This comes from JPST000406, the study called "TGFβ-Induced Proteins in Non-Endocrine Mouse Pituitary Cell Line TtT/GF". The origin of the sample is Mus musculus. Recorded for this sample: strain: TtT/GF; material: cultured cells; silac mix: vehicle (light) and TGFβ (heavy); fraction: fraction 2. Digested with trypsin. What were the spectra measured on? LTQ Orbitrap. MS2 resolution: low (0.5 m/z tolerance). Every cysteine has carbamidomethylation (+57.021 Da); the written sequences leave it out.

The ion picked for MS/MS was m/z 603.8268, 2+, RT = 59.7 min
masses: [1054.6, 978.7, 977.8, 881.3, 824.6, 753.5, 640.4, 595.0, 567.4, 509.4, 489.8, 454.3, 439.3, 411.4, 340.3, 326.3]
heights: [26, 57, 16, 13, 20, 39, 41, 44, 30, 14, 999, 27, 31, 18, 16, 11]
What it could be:
  LDPGAIMEQVK(+6.02) - 0.99
Chemical formula: C46[13C]6H89N13O17S | Share of listed intensity explained: 92% | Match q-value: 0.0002 | From protein: Mitochondrial import inner membrane translocase subunit Tim13 (Timm13, P62075) | Position in protein: 17-27 | Species: Mus musculus | Measured neutral mass: 1205.639 Da | Order not fixed by the main ion series: L1-D2, G4-A5, E8-V10
Assigned peaks: 326.3 is b3, 454.3 is b5, 489.8 is y9++, 509.4 is y4, 567.4 is b6, 595.0 is prec-H2O++, 640.4 is y5, 753.5 is y6, 978.7 is y9, 1054.6 is b10